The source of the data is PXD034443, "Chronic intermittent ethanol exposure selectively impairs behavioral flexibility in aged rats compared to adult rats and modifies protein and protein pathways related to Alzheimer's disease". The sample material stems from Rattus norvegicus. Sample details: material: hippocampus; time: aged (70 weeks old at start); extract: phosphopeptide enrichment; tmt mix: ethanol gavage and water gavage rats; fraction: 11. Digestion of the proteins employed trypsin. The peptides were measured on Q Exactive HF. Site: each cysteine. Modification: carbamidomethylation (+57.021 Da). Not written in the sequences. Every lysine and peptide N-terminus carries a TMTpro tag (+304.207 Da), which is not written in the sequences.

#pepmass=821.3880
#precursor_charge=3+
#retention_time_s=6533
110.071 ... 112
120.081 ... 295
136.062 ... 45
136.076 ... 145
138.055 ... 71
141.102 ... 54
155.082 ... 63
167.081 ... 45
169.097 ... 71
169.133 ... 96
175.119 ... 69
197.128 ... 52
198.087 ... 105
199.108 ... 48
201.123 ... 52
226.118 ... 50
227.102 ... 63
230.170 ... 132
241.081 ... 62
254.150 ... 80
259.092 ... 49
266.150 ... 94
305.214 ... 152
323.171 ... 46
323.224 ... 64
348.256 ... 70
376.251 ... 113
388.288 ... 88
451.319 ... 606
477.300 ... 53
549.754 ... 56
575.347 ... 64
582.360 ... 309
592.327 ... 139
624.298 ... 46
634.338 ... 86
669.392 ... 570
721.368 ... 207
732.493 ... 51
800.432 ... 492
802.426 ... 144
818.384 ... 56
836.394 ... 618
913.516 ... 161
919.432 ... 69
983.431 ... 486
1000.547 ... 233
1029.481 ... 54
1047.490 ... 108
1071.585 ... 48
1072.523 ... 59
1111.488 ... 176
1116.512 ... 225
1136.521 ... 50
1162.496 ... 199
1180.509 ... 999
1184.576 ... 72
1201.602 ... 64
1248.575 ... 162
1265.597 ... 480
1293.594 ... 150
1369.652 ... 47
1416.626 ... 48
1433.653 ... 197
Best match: ATDEDM[+15.9949]QS[+79.9663]LASLMSMK 0.99
Modifications: oxidation on M6 and phosphorylation on S8 | Chemical formula: C86[13C]14H171N20[15N]4O38PS3 | Calculated monoisotopic mass: 2461.1437 Da | Precursor mass error: -0.6 ppm | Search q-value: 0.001 | Measured neutral mass: 2461.142 Da | Residues whose order the peaks leave open: S8-L9
Fragment assignments: 451.319 = y1+; 582.360 = y2+; 669.392 = y3+; 800.432 = y4+; 913.516 = y5+; 1000.547 = y6+; 1071.585 = y7+; 376.251 = b1+; 477.300 = b2+; 592.327 = b3+; 721.368 = b4+; 836.394 = b5+; 983.431 = b6+; 1111.488 = b7+; 818.384 = b5-H2O+; 919.432 = b6-CH4SO+; 1047.490 = b7-CH4SO+; 1180.509 = b8-H3PO4+; 1293.594 = b9-H3PO4+; 348.256 = a1+; 201.123 = internal SL; 305.214 = intact tag